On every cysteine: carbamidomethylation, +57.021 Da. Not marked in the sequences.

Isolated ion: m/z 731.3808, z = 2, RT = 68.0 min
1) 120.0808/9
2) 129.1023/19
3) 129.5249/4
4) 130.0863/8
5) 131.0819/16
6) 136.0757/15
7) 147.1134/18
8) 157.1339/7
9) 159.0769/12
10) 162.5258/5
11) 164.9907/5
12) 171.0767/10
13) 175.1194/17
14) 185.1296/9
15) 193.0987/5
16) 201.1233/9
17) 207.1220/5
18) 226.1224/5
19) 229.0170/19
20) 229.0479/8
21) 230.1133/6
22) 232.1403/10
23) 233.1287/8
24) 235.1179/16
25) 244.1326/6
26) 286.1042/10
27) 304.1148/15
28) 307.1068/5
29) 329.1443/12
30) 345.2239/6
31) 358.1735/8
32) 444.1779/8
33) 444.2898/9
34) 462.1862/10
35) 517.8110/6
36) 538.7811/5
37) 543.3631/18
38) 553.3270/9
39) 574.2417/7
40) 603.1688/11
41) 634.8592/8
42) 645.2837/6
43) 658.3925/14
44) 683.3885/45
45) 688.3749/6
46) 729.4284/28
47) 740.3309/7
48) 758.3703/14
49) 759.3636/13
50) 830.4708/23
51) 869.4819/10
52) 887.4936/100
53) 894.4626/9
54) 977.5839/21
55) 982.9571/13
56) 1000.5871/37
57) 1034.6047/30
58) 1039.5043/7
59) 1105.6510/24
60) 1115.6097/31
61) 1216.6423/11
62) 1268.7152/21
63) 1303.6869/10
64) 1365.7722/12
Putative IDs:
1) SASTDLGTADVVLGR - almost certain, 99%
Monoisotopic mass: 1460.7471 Da
Backbone bonds with an ion: 13 of 14
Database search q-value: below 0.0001
Protein: R3H domain-containing protein 2 (R3HDM2, Q9Y2K5)
Residues: 853-867
Organism: Homo sapiens
Precursor neutral mass: 1460.747 Da
Order not fixed by the main ion series: S1-A2
Ions assigned:
175.1194  y1
232.1403  y2
345.2239  y3
444.2898  y4
543.3631  y5
658.3925  y6
729.4284  y7
830.4708  y8
887.4936  y9
1000.5871  y10
1115.6097  y11
1216.6423  y12
1303.6869  y13
159.0769  b2
462.1862  b5
869.4819  y9-H2O
329.1443  b4-H2O
444.1779  b5-H2O
131.0819  a2
230.1133  internal GTA
286.1042  internal STD-H2O
304.1148  internal STD

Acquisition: The sample comes from Homo sapiens. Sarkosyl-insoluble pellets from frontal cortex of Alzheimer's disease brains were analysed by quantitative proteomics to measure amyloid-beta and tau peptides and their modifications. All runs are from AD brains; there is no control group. Protease for the digest: trypsin. Acquired on Orbitrap Eclipse with HCD.